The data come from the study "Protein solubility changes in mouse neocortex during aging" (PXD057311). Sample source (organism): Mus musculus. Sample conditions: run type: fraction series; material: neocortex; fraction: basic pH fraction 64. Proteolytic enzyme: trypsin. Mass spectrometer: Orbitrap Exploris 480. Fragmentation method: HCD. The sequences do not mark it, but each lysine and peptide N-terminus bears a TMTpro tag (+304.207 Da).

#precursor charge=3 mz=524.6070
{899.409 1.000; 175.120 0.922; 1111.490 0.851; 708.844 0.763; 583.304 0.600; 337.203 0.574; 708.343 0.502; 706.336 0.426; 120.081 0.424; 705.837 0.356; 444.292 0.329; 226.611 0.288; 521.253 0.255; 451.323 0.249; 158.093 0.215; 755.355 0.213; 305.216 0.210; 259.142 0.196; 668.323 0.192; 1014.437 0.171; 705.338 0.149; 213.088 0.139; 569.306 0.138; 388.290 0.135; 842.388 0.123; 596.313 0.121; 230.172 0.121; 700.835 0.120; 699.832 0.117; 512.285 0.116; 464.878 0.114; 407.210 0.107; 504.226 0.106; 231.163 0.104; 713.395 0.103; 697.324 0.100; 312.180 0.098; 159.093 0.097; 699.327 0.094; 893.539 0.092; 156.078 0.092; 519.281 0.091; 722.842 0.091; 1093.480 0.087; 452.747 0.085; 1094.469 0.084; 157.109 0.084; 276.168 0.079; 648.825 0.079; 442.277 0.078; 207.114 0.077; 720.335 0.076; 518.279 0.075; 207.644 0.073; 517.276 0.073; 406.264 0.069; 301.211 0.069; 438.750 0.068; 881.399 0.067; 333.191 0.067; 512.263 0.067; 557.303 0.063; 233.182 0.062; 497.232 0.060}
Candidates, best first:
1. RPDGSSFNMTR - very high
PTMs: only the fixed ones; Chemical formula: C59[13C]7H107N19[15N]2O21S; Calculated mass: 1570.7847 Da; Intensity explained: 56%; Bond coverage: 10 of 10; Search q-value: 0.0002; Protein: Fructose-bisphosphate aldolase (Aldoa, A6ZI44); Protein positions: 5-15; Taxon: Mus musculus; Measured neutral mass: 1570.799 Da; Order not fixed by the main ion series: none
Matched peaks:
imm F 120.08
y1-18 157.11
y1-17 158.09
y1 175.12
internal-PD 213.09
b1^2 231.16
y2-17 259.14
y2 276.17
tag ion 305.22
b3^2 337.20
y3 407.21
b6^2 452.75
y4-17 504.23
b7-18^2 517.28
y4 521.25
b8^2 583.30
b9^2 648.83
y5 668.32
b4-17 713.40
y6 755.36
y7 842.39
y8-18 881.40
y8 899.41
y9 1014.44
y10-18 1093.48
y10-17 1094.47
y10 1111.49